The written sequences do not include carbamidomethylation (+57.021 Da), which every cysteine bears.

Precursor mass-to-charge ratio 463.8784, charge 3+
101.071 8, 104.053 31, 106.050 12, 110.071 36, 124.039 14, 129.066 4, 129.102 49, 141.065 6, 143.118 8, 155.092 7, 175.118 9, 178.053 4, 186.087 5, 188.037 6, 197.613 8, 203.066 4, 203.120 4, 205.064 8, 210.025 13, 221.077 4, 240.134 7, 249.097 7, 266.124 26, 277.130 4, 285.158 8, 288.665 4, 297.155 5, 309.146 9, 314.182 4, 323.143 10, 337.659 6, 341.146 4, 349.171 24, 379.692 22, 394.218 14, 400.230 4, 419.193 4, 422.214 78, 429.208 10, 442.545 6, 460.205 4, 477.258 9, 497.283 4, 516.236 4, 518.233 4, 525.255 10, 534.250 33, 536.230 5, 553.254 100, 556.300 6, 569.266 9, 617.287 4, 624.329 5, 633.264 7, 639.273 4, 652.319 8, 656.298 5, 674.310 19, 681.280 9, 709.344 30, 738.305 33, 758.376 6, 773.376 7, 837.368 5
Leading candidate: HQGVMVGM(ox)GQKDS - 99%
PTMs: oxidation on M8
Bond coverage: 10 of 12
Residues the ladder does not order: H1-Q2, G9-Q10
Assignments: 101.071: Imm-Q; 104.053: Imm-M; 106.050: y1; 110.071: Imm-H; 186.087: QG internal; 203.066: y2-H2O; 205.064: GM(ox) internal; 221.077: y2; 249.097: b2-NH3; 266.124: b2; 277.130: b5(2+); 309.146: y6-CH4SO(2+); 314.182: GQK internal; 323.143: b3; 341.146: y6(2+); 349.171: y3; 394.218: a4; 419.193: y8(2+); 422.214: b4; 429.208: GQKD internal; 442.545: precursor-CH4SO(3+); 460.205: y4-NH3; 516.236: y5-H2O; 525.255: a5; 534.250: y5; 536.230: b5-NH3; 553.254: b5; 617.287: y6-CH4SO; 624.329: a6; 652.319: b6; 674.310: y7-CH4SO; 681.280: y6; 709.344: b7; 738.305: y7; 773.376: y8-CH4SO; 837.368: y8

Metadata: Organism: Homo sapiens. Recorded for this sample: material: lung tissue; clinical group: adjacent non-malignant lung tissue; method: nanoLC-MS/MS, Q Exactive Plus, data-dependent, label-free. MS2 fragmentation method: HCD.